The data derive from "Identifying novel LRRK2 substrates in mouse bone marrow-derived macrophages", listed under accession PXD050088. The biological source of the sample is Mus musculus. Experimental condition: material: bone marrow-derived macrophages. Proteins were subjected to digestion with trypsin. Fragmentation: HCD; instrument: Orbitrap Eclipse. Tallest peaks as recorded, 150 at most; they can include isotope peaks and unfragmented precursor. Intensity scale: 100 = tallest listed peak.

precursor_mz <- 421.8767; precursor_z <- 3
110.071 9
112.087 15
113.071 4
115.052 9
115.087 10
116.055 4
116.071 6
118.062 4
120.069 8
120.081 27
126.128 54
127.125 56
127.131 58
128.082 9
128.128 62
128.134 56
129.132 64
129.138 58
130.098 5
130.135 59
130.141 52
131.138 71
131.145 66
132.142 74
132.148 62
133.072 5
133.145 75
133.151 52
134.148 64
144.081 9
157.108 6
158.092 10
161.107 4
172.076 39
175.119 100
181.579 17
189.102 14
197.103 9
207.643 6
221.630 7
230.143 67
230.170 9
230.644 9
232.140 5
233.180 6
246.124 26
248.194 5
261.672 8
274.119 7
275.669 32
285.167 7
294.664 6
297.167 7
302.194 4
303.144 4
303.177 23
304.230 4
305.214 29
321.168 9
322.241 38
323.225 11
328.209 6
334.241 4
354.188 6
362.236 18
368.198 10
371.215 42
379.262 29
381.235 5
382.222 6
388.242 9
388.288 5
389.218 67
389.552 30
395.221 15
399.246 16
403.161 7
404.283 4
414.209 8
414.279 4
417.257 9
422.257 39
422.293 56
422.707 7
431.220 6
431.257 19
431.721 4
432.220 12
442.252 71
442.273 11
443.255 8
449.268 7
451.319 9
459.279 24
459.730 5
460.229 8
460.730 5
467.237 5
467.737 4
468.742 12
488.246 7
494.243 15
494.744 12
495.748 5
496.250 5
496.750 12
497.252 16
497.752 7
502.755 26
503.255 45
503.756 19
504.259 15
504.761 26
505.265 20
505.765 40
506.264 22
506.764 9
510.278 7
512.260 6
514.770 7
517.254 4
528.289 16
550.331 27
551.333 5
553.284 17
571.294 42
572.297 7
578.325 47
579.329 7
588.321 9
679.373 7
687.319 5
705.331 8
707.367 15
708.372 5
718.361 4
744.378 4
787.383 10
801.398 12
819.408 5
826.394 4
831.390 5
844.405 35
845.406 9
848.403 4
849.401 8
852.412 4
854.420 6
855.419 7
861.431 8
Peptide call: [+304.2071]-GS[+79.9663]FEAGRR (very strong, 99%)
Modified residues: a TMTpro tag on the N-terminus and phosphorylation on S2
Chemical formula: C44[13C]7H84N15[15N]2O18P
Matched intensity: 59%
Cleavages seen: 6 of 7
Species: Mus musculus
Precursor neutral mass: 1262.608 Da
Order taken from the database: G6-R7
Labelled peaks: 112.087 R-17 immonium | 120.081 F immonium | 126.128 tag reporter | 127.125 tag reporter | 127.131 tag reporter | 128.128 tag reporter | 128.134 tag reporter | 129.132 tag reporter | 129.138 tag reporter | 130.135 tag reporter | 130.141 tag reporter | 131.138 tag reporter | 131.145 tag reporter | 132.142 tag reporter | 132.148 tag reporter | 133.145 tag reporter | 133.151 tag reporter | 134.148 tag reporter | 157.108 y1-18 | 158.092 y1-17 | 175.119 y1 | 221.630 y4-17^2 | 230.143 y4^2 | 230.644 y4^2 13C | 285.167 internal AGR | 294.664 y5^2 | 305.214 cleaved tag | 334.241 a1 | 362.236 b1 | 368.198 y6^2 | 371.215 y3-17 | 388.242 y3 | 389.218 precursor-98^3 | 389.552 precursor-98^3 13C | 414.209 internal EAGR | 431.257 b2-98 | 442.252 y4-17 | 443.255 y4-17 13C | 459.279 y4 | 571.294 y5-17 | 572.297 y5-17 13C | 578.325 b3-98 | 579.329 b3-98 13C | 588.321 y5 | 707.367 b4-98 | 708.372 b4-98 13C | 718.361 y6-17